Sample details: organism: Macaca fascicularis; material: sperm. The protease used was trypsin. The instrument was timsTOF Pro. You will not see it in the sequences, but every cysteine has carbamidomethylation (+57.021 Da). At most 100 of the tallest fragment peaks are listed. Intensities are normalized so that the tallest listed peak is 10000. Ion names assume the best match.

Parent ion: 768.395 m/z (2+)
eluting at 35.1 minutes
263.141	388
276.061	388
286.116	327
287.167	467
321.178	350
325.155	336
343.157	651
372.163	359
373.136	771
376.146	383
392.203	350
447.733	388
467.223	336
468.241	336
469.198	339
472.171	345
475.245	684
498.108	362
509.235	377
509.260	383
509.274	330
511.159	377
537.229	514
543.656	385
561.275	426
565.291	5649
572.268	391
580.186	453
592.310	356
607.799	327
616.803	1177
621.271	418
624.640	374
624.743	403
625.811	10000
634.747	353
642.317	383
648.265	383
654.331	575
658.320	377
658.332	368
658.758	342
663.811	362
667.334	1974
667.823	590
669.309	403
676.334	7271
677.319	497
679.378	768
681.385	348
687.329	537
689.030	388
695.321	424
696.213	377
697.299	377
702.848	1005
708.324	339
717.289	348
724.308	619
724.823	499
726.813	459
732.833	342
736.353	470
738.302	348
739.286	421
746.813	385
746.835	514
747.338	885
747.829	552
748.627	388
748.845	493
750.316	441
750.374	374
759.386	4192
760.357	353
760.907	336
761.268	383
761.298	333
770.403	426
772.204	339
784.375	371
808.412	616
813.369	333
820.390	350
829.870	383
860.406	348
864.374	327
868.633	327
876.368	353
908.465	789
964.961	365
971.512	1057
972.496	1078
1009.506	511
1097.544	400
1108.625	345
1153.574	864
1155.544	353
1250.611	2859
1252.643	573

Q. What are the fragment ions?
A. y3 at 321.178, internal-TPGS at 343.157, y4 at 468.241, b6-H2O at 509.274, y5 at 565.291, y12-H2O^2+ at 616.803, y12^2+ at 625.811, y13-H2O^2+ at 667.334, y13-NH3^2+ at 667.823, y13^2+ at 676.334, y14-H2O^2+ at 702.848, p-H2O^2+ at 759.386, y8 at 908.465, b10 at 971.512, y9 at 1009.506, y11 at 1153.574, y12 at 1250.611

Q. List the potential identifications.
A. {"IATPGSTTEIPFSSK": "99%"}

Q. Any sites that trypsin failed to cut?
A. No missed cleavages.